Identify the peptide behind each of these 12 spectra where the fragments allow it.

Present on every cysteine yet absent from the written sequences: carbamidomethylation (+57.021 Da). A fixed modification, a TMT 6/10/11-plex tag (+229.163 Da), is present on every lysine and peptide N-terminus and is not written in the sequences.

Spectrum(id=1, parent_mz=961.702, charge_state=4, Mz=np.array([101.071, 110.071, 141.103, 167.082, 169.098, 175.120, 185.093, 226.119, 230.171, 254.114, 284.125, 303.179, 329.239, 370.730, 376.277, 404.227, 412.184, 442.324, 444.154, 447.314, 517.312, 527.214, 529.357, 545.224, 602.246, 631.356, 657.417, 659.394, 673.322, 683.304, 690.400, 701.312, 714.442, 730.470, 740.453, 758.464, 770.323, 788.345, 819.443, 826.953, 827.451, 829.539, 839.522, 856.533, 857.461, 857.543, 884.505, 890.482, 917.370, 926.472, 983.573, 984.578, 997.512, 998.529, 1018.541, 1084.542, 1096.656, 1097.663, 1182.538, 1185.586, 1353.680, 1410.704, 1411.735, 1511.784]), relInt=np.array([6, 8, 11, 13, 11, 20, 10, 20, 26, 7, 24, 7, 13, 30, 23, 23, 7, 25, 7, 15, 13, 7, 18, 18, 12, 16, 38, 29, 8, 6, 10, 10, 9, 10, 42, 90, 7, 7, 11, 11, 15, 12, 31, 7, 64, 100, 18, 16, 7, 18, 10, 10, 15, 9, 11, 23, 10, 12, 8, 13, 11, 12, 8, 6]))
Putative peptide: VLSQTVPSSGTNGVSM(ox)PADCTGPATSAS(ph)PENLTQR picked at isotope +1
Certainty: 55%
Other contenders: VLSQTVPSSGTN(deam)GVSM(ox)PADCTGPATSAS(ph)PENLTQR (45%)
Interpreted peaks under the best match:
| m/z | ion |
|---|---|
| 101.07 | imm Q |
| 141.10 | internal-PA-CO |
| 167.08 | internal-PS-H2O |
| 169.10 | internal-PA |
| 175.12 | y1+ |
| 185.09 | internal-PS |
| 226.12 | internal-GPA |
| 230.17 | intact tag |
| 284.13 | internal-PAD |
| 303.18 | y2+ |
| 329.24 | b1+ |
| 404.23 | y3+ |
| 442.32 | b2+ |
| 444.15 | internal-PADC |
| 517.31 | y4+ |
| 529.36 | b3+ |
| 631.36 | y5+ |
| 657.42 | b4+ |
| 730.47 | a5+ |
| 740.45 | b5-H2O+ |
| 758.46 | b5+ |
| 839.52 | b6-H2O+ |
| 926.47 | y8-H3PO4+ |
| 997.51 | y9-H3PO4+ |
| 1084.54 | y10-H3PO4+ |
| 1185.59 | y11-H3PO4+ |
| 1353.68 | y13-H3PO4+ |
| 1410.70 | y14-H3PO4+ |

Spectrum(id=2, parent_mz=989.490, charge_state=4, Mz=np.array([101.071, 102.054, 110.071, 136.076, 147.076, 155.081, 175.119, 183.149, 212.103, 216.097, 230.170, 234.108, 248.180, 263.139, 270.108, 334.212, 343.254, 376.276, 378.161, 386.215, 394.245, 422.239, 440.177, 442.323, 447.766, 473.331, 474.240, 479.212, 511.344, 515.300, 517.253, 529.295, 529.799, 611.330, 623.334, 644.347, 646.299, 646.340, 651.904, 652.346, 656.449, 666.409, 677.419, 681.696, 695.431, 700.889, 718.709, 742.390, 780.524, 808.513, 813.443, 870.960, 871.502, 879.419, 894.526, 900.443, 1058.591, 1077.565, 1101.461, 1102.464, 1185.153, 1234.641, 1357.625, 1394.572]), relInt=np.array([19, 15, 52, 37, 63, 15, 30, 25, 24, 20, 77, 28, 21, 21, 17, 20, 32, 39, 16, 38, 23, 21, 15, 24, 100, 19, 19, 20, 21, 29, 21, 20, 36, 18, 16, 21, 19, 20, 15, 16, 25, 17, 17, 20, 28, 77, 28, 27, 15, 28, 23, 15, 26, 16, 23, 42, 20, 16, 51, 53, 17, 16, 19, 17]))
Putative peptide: KS(ph)PEHLGLPQNQSAQALEMPN(deam)GSTPGGPITSGSQ
Certainty: 85%
Molecular formula: C159[13C]8H271N44[15N]2O60PS | Monoisotopic mass: 3953.9236 Da | Bond coverage: 13 of 33
Interpreted peaks:
| m/z | ion |
|---|---|
| 101.07 | imm Q |
| 102.05 | imm E |
| 110.07 | imm H |
| 147.08 | y1+ |
| 212.10 | internal-PGG |
| 216.10 | y2-H2O+ |
| 230.17 | intact tag |
| 234.11 | y2+ |
| 270.11 | internal-PN(deam)G |
| 378.16 | y4+ |
| 422.24 | internal-PGGPI |
| 479.21 | y5+ |
| 623.33 | b12+++ |
| 644.35 | b7++ |
| 651.90 | b8-H3PO4++ |
| 652.35 | b13+++ |
| 656.45 | b2-H3PO4+ |
| 700.89 | b8++ |
| 718.71 | b15+++ |
| 742.39 | b16+++ |
| 813.44 | b10++ |
| 900.44 | y10+ |
| 1077.57 | b15++ |
| 1185.15 | b18-H3PO4++ |
| 1357.63 | y15+ |

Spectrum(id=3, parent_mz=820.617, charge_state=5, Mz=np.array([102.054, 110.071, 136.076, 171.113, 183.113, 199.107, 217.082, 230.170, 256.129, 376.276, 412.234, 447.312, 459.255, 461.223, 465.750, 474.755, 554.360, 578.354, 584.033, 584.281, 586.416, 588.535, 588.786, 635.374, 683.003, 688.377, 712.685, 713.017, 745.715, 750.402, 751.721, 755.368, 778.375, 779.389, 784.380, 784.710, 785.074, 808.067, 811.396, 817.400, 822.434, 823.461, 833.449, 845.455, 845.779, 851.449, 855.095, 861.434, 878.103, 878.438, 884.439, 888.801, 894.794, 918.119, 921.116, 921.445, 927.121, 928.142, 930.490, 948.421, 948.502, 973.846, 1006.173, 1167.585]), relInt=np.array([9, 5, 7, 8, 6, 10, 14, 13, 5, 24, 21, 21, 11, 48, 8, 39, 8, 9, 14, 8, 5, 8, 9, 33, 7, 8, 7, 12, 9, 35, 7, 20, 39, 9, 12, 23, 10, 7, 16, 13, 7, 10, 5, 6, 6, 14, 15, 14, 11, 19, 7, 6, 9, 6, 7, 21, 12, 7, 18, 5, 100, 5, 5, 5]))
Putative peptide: RVS(ph)GPDPKPGSNCSSAQSVLSEVSSVPTN(deam)GMAK
Certainty: 90%
Molecular formula: C160[13C]12H288N44[15N]3O61PS2 | Monoisotopic mass: 4098.0371 Da | Bond coverage: 15 of 32
Interpreted peaks:
| m/z | ion |
|---|---|
| 102.05 | imm E |
| 171.11 | internal-PT-CO |
| 199.11 | internal-PT |
| 217.08 | internal-SE |
| 230.17 | intact tag |
| 376.28 | y1+ |
| 412.23 | b6-H3PO4++ |
| 447.31 | y2+ |
| 459.26 | b8+++ |
| 461.22 | b6++ |
| 465.75 | y7-H2O++ |
| 474.76 | y7++ |
| 554.36 | b3-H3PO4+ |
| 578.35 | y3+ |
| 635.37 | y4+ |
| 688.38 | b8++ |
| 712.69 | b16+++ |
| 713.02 | b16+++ iso1 |
| 750.40 | y5+ |
| 755.37 | b17+++ |
| 784.38 | b18+++ |
| 784.71 | b18+++ iso1 |
| 817.40 | b19+++ |
| 823.46 | b6-H3PO4+ |
| 851.45 | y6+ |
| 855.10 | b20+++ |
| 921.45 | b6+ |
| 927.12 | b22+++ |
| 930.49 | y7-H2O+ |
| 948.50 | y7+ |

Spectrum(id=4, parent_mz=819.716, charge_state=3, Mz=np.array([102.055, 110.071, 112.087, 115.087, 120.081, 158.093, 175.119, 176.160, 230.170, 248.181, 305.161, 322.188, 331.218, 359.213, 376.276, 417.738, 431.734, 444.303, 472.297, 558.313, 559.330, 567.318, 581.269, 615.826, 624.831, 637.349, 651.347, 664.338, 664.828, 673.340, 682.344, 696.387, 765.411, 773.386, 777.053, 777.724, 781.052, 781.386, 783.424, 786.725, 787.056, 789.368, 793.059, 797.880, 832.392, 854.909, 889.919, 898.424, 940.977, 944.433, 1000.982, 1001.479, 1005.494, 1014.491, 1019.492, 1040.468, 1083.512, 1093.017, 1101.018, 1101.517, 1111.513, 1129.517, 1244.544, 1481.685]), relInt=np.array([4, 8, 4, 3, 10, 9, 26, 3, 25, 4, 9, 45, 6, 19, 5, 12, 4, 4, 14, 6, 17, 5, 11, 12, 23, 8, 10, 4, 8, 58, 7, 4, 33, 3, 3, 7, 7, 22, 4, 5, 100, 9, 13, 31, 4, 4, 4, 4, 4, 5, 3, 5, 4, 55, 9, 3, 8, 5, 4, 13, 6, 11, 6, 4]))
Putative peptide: ELSHSPPRDN(deam)S(ph)FESLEFR
Certainty: 90%
Molecular formula: C101[13C]4H159N27[15N]O38P | Monoisotopic mass: 2456.1212 Da | Bond coverage: 11 of 17
Interpreted peaks:
| m/z | ion |
|---|---|
| 102.06 | imm E |
| 110.07 | imm H |
| 112.09 | imm R-NH3 |
| 120.08 | imm F |
| 158.09 | y1-NH3+ |
| 175.12 | y1+ |
| 230.17 | intact tag |
| 305.16 | y2-NH3+ |
| 322.19 | y2+ |
| 331.22 | a1+ |
| 359.21 | b1+ |
| 431.73 | b6-H2O++ |
| 444.30 | a2+ |
| 472.30 | b2+ |
| 558.31 | b8-H2O++ |
| 559.33 | b3+ |
| 567.32 | b8++ |
| 581.27 | internal-PPRDN(deam) |
| 615.83 | b9-H2O++ |
| 624.83 | b9++ |
| 651.35 | y5+ |
| 673.34 | b10-H2O++ |
| 682.34 | b10++ |
| 696.39 | b4+ |
| 765.41 | b5-H2O+ |
| 783.42 | b5+ |
| 787.06 | p-H3PO4+++ |
| 832.39 | y14-H3PO4++ |
| 854.91 | b13-H3PO4++ |
| 898.42 | b14-H3PO4++ |
| 944.43 | y16-H3PO4++ |
| 1000.98 | y17-H3PO4++ |
| 1001.48 | y17-H3PO4++ iso1 |
| 1019.49 | b16-H3PO4++ |
| 1093.02 | b17-H3PO4++ |
| 1111.51 | y9-H3PO4+ |

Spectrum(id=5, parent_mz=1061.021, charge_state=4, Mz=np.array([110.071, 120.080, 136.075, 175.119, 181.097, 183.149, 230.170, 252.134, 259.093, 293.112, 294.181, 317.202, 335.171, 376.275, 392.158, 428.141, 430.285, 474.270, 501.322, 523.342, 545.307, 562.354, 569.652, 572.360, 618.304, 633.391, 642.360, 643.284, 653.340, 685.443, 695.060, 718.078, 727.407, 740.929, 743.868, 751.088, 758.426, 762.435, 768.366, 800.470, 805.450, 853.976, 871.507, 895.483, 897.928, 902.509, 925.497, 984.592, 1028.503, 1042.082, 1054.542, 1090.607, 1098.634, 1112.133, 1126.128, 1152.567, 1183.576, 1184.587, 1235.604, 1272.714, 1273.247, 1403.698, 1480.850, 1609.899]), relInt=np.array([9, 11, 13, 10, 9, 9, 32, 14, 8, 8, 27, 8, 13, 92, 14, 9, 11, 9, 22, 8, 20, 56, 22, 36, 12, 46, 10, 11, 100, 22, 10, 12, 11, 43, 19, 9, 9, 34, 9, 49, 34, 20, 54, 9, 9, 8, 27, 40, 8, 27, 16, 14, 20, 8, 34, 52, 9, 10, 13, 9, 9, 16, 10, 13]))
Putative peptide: ESQLAHIKDEPPPLS(ph)PAPLT(ph)PAT(ph)PSSLDPFFSR
Certainty: 80%
Interpreted peaks:
| m/z | ion |
|---|---|
| 110.07 | imm H |
| 120.08 | imm F |
| 175.12 | y1+ |
| 230.17 | intact tag |
| 392.16 | internal-PLT(ph) |
| 569.65 | b11+++ |
| 618.30 | y11-H3PO4++ |
| 643.28 | internal-PPLS(ph)PA |
| 653.34 | y5+ |
| 740.93 | b9++ |
| 758.43 | b5+ |
| 768.37 | y6+ |
| 805.45 | b10++ |
| 853.98 | b11++ |
| 895.48 | b6+ |
| 897.93 | y16-H3PO4++ |
| 902.51 | b12++ |
| 1042.08 | b15-H3PO4++ |
| 1090.61 | b16-H3PO4++ |
| 1126.13 | b17-H3PO4++ |
| 1152.57 | y10+ |
| 1235.60 | y11-H3PO4+ |
| 1403.70 | y13-H3PO4+ |
| 1480.85 | b9+ |
| 1609.90 | b10+ |

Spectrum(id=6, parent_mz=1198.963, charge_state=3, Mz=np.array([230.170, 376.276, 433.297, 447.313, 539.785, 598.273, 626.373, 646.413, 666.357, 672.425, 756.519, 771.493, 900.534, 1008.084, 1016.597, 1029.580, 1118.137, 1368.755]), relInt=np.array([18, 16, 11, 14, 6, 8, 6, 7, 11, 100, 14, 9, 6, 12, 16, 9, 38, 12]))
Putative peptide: RLS(ph)VQGQAISVVGSQSTMSPLEEEVPQAK picked at isotope +1
Certainty: 70%
Other contenders: RLSVQGQAIS(ph)VVGSQSTMSPLEEEVPQAK picked at isotope +1 (10%)
Interpreted peaks under the best match:
| m/z | ion |
|---|---|
| 230.17 | intact tag |
| 376.28 | y1+ |
| 447.31 | y2+ |
| 539.79 | b7++ |
| 598.27 | internal-PLEEE |
| 626.37 | b10-H3PO4++ |
| 666.36 | b3+ |
| 672.43 | y4+ |
| 771.49 | y5+ |
| 900.53 | y6+ |
| 1029.58 | y7+ |
| 1368.76 | y10+ |

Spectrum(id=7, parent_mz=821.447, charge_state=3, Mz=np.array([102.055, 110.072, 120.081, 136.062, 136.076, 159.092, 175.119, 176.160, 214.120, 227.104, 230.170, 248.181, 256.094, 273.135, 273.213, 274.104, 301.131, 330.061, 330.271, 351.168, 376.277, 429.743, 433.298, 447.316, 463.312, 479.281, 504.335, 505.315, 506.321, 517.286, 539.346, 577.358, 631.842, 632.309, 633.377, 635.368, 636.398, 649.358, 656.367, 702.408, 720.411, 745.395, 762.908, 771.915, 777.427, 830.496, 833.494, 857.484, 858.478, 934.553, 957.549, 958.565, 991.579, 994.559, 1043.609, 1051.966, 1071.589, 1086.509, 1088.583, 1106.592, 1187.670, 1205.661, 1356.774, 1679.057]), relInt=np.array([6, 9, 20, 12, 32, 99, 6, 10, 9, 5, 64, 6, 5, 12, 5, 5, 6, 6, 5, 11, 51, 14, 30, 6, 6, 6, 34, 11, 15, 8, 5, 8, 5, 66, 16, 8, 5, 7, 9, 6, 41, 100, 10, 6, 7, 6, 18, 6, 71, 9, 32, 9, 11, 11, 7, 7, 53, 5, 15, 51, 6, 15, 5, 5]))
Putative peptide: ATDDIIVNWVN(deam)GTLSEAGK
Certainty: 90%
Molecular formula: C103[13C]8H178N24[15N]2O36 | Monoisotopic mass: 2461.3106 Da | Bond coverage: 14 of 18
Interpreted peaks:
| m/z | ion |
|---|---|
| 102.06 | imm E |
| 159.09 | imm W |
| 214.12 | internal-VN |
| 230.17 | intact tag |
| 256.09 | internal-N(deam)GT-H2O |
| 273.14 | internal-NW-CO |
| 273.21 | a1+ |
| 274.10 | internal-N(deam)GT |
| 301.13 | internal-NW |
| 376.28 | y1+ |
| 433.30 | y2+ |
| 504.34 | y3+ |
| 517.29 | b3+ |
| 632.31 | b4+ |
| 633.38 | y4+ |
| 649.36 | y16+++ |
| 720.41 | y5+ |
| 745.40 | b5+ |
| 833.49 | y6+ |
| 858.48 | b6+ |
| 957.55 | b7+ |
| 1071.59 | b8+ |
| 1088.58 | y9-H2O+ |
| 1106.59 | y9+ |
| 1205.66 | y10+ |

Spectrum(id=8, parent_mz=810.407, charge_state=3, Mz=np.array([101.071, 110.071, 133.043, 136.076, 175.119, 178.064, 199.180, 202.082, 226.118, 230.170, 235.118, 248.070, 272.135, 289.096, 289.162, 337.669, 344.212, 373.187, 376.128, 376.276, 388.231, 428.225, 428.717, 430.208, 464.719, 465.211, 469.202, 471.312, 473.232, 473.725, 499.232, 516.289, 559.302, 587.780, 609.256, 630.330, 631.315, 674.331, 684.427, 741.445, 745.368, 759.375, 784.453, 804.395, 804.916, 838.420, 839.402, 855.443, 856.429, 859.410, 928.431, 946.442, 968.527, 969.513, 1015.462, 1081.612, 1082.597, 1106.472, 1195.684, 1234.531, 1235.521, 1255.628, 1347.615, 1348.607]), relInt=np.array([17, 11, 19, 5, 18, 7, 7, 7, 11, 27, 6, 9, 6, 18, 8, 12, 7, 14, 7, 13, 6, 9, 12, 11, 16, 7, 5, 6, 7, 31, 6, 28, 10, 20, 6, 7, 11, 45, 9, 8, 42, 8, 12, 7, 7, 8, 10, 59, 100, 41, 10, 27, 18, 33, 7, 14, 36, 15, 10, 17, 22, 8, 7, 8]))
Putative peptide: NTNDANSCQIIIPQN(deam)QVNR
Certainty: 95%
Molecular formula: C96[13C]4H166N31[15N]O36S | Monoisotopic mass: 2428.1968 Da | Bond coverage: 17 of 18
Interpreted peaks:
| m/z | ion |
|---|---|
| 101.07 | imm Q |
| 133.04 | imm C(cam) |
| 175.12 | y1+ |
| 202.08 | internal-NS |
| 226.12 | internal-PQ |
| 230.17 | intact tag |
| 248.07 | internal-SC |
| 272.14 | y2-NH3+ |
| 289.10 | internal-CQ |
| 289.16 | y2+ |
| 344.21 | b1+ |
| 376.13 | internal-SCQ |
| 388.23 | y3+ |
| 428.72 | y7++ |
| 469.20 | internal-PQN(deam)Q |
| 516.29 | y4+ |
| 559.30 | b3+ |
| 631.32 | y5+ |
| 674.33 | b4+ |
| 745.37 | b5+ |
| 759.38 | y6+ |
| 804.40 | p-H2O+++ |
| 839.40 | y7-NH3+ |
| 856.43 | y7+ |
| 859.41 | b6+ |
| 928.43 | b7-H2O+ |
| 946.44 | b7+ |
| 969.51 | y8+ |
| 1082.60 | y9+ |
| 1106.47 | b8+ |
| 1195.68 | y10+ |
| 1234.53 | b9+ |
| 1347.62 | b10+ |
| 1348.61 | b10+ iso1 |

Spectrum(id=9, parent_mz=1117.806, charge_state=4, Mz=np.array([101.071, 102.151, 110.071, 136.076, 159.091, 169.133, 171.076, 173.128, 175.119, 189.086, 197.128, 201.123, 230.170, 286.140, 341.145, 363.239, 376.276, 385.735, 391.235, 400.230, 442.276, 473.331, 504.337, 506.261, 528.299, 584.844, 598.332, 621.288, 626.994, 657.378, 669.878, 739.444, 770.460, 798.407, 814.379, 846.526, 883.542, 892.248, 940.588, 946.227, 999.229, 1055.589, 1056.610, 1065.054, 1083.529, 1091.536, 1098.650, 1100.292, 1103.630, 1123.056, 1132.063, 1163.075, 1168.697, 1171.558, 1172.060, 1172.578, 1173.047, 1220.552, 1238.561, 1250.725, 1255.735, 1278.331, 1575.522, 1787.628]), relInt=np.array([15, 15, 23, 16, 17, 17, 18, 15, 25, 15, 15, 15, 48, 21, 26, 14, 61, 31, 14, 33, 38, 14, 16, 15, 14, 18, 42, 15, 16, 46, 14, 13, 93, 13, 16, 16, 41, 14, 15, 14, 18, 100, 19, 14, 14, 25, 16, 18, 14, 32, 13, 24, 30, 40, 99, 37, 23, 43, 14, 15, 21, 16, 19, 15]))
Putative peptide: EALNIIGDISTSTVSTPVPPPVDDTWLQNTSSHS(ph)PTPQR picked at isotope +1
Certainty: 50%
Other contenders: EALNIIGDISTSTVSTPVPPPVDDTWLQNTS(ph)SHSPTPQR picked at isotope +1 (15%); EALNIIGDISTSTVSTPVPPPVDDTWLQNTSS(ph)HSPTPQR picked at isotope +1 (15%)
Interpreted peaks under the best match:
| m/z | ion |
|---|---|
| 101.07 | imm Q |
| 110.07 | imm H |
| 159.09 | imm W |
| 175.12 | y1+ |
| 230.17 | intact tag |
| 286.14 | internal-IGD |
| 391.24 | internal-PVPP |
| 400.23 | y3+ |
| 506.26 | internal-PPPVD |
| 598.33 | y5+ |
| 621.29 | internal-PPPVDD |
| 657.38 | b4+ |
| 770.46 | b5+ |
| 883.54 | b6+ |
| 1055.59 | b8+ |
| 1171.56 | y21-H3PO4++ |
| 1172.06 | y21-H3PO4++ iso1 |
| 1220.55 | y21++ |

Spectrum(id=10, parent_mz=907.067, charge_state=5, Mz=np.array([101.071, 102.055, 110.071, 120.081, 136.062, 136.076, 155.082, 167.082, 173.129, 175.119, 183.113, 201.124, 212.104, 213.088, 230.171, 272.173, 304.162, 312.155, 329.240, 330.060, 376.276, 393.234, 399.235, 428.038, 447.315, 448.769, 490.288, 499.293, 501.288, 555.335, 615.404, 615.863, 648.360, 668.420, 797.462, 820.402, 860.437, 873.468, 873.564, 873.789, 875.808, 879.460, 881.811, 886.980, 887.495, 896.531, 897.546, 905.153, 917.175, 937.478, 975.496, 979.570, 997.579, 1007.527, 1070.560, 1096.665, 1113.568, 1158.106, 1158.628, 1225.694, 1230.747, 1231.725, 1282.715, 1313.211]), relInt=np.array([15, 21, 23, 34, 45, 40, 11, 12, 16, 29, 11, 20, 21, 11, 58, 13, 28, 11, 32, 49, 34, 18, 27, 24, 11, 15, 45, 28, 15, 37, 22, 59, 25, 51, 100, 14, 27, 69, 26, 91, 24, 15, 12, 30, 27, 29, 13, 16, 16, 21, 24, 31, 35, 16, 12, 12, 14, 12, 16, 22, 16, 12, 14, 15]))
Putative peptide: VPEIEVTVEGPNNNS(ph)PQTSTVRTPTQTN(deam)GSNVPFKPR
Certainty: 60%
Other contenders: VPEIEVTVEGPNNNS(ph)PQTSTVRTPTQTNGSNVPFKPR picked at isotope +1 (10%)
Interpreted peaks under the best match:
| m/z | ion |
|---|---|
| 101.07 | imm Q |
| 102.06 | imm E |
| 120.08 | imm F |
| 175.12 | y1+ |
| 230.17 | intact tag |
| 272.17 | y2+ |
| 329.24 | b1+ |
| 555.34 | b3+ |
| 615.86 | y9++ |
| 668.42 | b4+ |
| 797.46 | b5+ |
| 881.81 | y22+++ |
| 886.98 | y14++ |
| 896.53 | b6+ |
| 937.48 | y23+++ |
| 975.50 | y24+++ |
| 979.57 | b7-H2O+ |
| 997.58 | b7+ |
| 1225.69 | b9+ |
| 1282.72 | b10+ |
| 1313.21 | y22-H2O++ |

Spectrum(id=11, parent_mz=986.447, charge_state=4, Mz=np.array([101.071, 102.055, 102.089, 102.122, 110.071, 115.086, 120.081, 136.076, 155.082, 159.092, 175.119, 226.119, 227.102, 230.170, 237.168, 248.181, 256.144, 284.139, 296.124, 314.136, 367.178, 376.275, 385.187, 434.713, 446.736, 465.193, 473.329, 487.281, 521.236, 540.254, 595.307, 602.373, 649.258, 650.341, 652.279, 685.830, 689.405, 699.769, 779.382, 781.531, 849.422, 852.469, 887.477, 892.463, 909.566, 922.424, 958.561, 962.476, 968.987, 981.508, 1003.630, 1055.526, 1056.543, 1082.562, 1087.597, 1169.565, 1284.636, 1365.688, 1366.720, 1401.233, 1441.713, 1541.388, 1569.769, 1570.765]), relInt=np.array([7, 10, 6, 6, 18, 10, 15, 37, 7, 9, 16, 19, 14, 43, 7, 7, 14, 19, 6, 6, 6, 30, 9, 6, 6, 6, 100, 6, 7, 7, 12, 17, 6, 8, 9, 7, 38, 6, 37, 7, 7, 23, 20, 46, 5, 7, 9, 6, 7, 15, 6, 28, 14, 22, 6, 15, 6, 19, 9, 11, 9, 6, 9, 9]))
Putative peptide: SEGFELYNNSAQN(deam)GS(ph)PESPQMPWTEYSEPK
Certainty: 30%
Other contenders: SEGFELYNNSAQNGS(ph)PESPQMPWTEYSEPK picked at isotope +1 (25%); SEGFELYNNSAQNGSPES(ph)PQMPWTEYSEPK picked at isotope +1 (25%)
Interpreted peaks under the best match:
| m/z | ion |
|---|---|
| 101.07 | imm Q |
| 102.06 | imm E |
| 120.08 | imm F |
| 136.08 | imm Y |
| 159.09 | imm W |
| 226.12 | internal-PQ |
| 227.10 | internal-PE |
| 230.17 | intact tag |
| 237.17 | y2++ |
| 256.14 | internal-PW-CO |
| 284.14 | internal-PW |
| 296.12 | internal-PES-H2O |
| 314.14 | internal-PES |
| 367.18 | internal-PWT-H2O |
| 376.28 | y1+ |
| 385.19 | internal-PWT |
| 473.33 | y2+ |
| 602.37 | y3+ |
| 650.34 | b4+ |
| 689.41 | y4+ |
| 779.38 | b5+ |
| 852.47 | y5+ |
| 892.46 | b6+ |
| 981.51 | y6+ |
| 1055.53 | b7+ |
| 1082.56 | y7+ |
| 1169.57 | b8+ |
| 1365.69 | y9+ |

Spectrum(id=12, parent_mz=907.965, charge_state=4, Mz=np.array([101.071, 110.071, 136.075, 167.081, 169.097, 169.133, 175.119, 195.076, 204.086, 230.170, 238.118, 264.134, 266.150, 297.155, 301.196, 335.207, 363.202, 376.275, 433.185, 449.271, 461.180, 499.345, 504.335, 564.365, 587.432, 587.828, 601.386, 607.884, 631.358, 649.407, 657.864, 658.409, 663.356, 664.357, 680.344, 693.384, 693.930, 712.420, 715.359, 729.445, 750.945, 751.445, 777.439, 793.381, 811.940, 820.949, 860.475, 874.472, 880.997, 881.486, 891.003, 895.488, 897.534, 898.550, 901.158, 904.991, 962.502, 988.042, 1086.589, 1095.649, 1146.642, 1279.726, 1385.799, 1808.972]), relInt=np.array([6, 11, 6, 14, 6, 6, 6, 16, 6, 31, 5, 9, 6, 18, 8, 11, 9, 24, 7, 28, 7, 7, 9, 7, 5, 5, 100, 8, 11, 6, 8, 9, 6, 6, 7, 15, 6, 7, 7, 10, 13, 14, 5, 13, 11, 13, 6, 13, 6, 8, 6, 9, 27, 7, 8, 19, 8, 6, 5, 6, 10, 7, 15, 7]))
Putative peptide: TAEEKEPAAPASPAPS(ph)PVPS(ph)PTPAQPQK picked at isotope +1
Certainty: 85%
Other contenders: TAEEKEPAAPASPAPS(ph)PVPSPT(ph)PAQPQK picked at isotope +1 (10%)
Molecular formula: C146[13C]12H256N35[15N]3O54P2 | Monoisotopic mass: 3626.8243 Da | Bond coverage: 13 of 27
Interpreted peaks under the best match:
| m/z | ion |
|---|---|
| 101.07 | imm Q |
| 169.10 | internal-PA |
| 230.17 | intact tag |
| 266.15 | internal-PAP |
| 297.16 | internal-PAQ |
| 301.20 | y3++ |
| 376.28 | y1+ |
| 449.27 | y6++ |
| 461.18 | internal-PS(ph)PV |
| 504.34 | y2+ |
| 601.39 | y3+ |
| 631.36 | y10-H3PO4++ |
| 657.86 | b8++ |
| 680.34 | y10++ |
| 693.38 | b9++ |
| 712.42 | y4-NH3+ |
| 729.45 | y4+ |
| 777.44 | b11++ |
| 811.94 | b12-H2O++ |
| 820.95 | b12++ |
| 860.48 | b13-H2O++ |
| 897.53 | y6+ |
| 904.99 | b14++ |
| 988.04 | b16-H3PO4++ |
| 1095.65 | y8+ |
| 1146.64 | b6+ |
| 1808.97 | b14+ |

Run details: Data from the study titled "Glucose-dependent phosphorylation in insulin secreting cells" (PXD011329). Species: Rattus norvegicus. Cleavage enzyme: trypsin. Analysis was carried out on LTQ Orbitrap Elite.